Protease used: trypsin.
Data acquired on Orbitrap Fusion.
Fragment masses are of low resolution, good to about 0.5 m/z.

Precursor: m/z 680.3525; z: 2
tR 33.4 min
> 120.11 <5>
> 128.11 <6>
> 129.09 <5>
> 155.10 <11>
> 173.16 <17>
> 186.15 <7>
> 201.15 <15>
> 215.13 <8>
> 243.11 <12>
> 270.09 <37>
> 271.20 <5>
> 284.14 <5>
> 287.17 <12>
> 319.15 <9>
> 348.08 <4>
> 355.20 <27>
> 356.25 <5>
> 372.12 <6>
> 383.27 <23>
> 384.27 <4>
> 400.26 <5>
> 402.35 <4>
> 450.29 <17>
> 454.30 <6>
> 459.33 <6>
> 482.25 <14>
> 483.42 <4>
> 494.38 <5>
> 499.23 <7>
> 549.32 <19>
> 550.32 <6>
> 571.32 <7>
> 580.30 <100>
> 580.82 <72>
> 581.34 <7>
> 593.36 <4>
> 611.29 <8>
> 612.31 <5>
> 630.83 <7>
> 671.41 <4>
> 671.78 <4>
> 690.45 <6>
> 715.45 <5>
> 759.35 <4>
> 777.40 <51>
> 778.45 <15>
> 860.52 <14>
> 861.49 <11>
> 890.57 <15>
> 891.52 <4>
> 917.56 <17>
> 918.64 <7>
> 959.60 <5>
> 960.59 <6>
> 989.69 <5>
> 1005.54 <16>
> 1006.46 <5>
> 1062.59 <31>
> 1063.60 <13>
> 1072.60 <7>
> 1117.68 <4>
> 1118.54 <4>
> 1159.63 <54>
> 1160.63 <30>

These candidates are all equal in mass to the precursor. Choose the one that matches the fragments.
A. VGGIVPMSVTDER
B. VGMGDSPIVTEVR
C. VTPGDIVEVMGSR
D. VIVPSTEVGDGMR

Candidate C.

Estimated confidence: almost certain, 99%
Annotation:
  173.16 a2
  201.15 b2
  270.09 a3
  319.15 y3
  355.20 b4
  356.25 b4 iso1
  450.29 y4
  549.32 y5
  550.32 y5 iso1
  580.30 y11++
  630.83 y12++
  671.41 prec-H2O++
  759.35 y7-H2O
  777.40 y7
  778.45 y7 iso1
  890.57 y8
  891.52 y8 iso1
  1005.54 y9
  1006.46 y9 iso1
  1062.59 y10
  1063.60 y10 iso1
  1159.63 y11
  1160.63 y11 iso1